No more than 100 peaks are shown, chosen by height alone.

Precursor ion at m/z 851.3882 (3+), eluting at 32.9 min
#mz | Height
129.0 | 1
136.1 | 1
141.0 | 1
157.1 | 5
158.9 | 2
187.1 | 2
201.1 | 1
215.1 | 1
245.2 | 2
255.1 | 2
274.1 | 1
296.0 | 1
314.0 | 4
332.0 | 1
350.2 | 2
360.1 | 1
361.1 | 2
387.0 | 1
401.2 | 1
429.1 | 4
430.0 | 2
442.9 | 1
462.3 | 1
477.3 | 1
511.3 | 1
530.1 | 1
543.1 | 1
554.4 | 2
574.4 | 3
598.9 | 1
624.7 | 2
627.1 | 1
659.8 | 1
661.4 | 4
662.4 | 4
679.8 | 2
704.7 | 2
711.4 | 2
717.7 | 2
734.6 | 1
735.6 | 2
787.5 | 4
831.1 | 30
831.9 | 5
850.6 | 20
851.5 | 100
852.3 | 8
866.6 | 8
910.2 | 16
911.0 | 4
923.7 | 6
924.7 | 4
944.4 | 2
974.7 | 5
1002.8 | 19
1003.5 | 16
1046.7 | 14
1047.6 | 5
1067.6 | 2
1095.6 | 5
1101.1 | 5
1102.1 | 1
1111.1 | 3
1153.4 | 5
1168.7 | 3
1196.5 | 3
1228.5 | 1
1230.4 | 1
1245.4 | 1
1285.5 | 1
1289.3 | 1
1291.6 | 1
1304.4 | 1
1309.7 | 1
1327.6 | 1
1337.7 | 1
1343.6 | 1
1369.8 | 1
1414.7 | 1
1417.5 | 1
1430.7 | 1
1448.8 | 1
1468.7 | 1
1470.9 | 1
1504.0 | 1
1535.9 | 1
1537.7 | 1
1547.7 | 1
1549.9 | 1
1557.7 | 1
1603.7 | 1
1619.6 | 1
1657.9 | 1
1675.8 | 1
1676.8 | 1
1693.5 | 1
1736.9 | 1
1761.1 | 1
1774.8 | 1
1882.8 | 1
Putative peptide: ESDESGESAPEEGGEGARAPQPIPR (99%)
Calculated mass: 2551.1423 Da; Matched intensity: 31%; Bonds covered: 11 of 24; Protein: Autophagy-related protein 9A (Atg9a, Q68FE2); Protein positions: 734-758; Taxon: Mus musculus; Measured neutral mass: 2551.143 Da
Identified fragments:
- 157.1: y1-H2O
- 255.1: y2-NH3
- 314.0: b3-H2O
- 332.0: b3
- 530.1: b5-H2O
- 554.4: y16 3+
- 831.1: y16 2+
- 866.6: y17 2+
- 910.2: y18 2+
- 923.7: b19 2+
- 974.7: y19 2+
- 1002.8: y20 2+
- 1046.7: y21 2+
- 1111.1: y22 2+
- 1168.7: y23 2+
- 1304.4: b13
- 1774.8: b18

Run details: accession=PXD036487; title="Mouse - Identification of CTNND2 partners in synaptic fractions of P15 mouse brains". Taxonomy: Mus musculus. Conditions of this sample: strain: Swiss; material: brain synaptic membrane fraction; time: postnatal day 15. Proteins were digested with trypsin. Acquired on Orbitrap Fusion with HCD. Fragment m/z values are accurate only to about 0.5.